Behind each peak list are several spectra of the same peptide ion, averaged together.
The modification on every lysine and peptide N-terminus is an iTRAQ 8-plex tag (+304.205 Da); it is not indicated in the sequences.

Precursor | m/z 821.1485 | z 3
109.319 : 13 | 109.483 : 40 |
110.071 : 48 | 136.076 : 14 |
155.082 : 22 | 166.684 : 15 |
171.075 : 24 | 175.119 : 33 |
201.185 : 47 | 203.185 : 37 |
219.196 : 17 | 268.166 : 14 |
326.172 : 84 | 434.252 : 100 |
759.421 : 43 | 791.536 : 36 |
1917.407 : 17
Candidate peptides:
* EPLDIAPGITLMDALKR | 90%
Calculated monoisotopic mass: 2460.4235 Da
Intensity explained: 51%
Cleavages seen: 4 of 16
Source protein: Probable phosphoribosylformylglycinamidine synthase, chloroplastic/mitochondrial (At1g74260, Q9M8D3)
Protein's organism: Arabidopsis thaliana
Residues the ladder does not order: P2-D4, I5-D13, A14-K16
Peaks accounted for:
* 175.12 = y1
* 791.54 = y4
* 434.25 = b1
* 759.42 = b4
* 268.17 = int(PGI)
* 326.17 = int(PLD)

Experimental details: Species sampled: Arabidopsis thaliana. The fragmentation method was HCD.